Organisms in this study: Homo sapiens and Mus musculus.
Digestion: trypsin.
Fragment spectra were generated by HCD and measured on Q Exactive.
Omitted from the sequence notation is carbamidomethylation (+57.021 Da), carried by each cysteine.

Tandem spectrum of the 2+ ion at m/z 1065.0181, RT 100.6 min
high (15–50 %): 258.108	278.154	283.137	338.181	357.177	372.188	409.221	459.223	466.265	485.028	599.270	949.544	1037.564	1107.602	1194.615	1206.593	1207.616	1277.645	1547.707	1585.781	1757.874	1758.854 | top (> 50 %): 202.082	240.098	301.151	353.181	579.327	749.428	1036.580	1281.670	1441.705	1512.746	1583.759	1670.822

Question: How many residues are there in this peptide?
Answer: Number of residues: 22.

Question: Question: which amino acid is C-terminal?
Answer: R, that is, arginine.

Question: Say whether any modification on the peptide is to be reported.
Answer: Modifications to report: none.

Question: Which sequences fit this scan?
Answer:
1) SNVASSAACSSASSLGLGLAYR	99%

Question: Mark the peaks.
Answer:
m/z 202.082: b2
m/z 283.137: b3-H2O
m/z 301.151: b3
m/z 338.181: y2
m/z 372.188: b4
m/z 409.221: y3
m/z 459.223: b5
m/z 579.327: y5
m/z 599.270: b7-H2O
m/z 749.428: y7
m/z 949.544: y9
m/z 1036.580: y10
m/z 1107.602: y11
m/z 1281.670: y13
m/z 1441.705: y14
m/z 1512.746: y15
m/z 1583.759: y16
m/z 1670.822: y17
m/z 1757.874: y18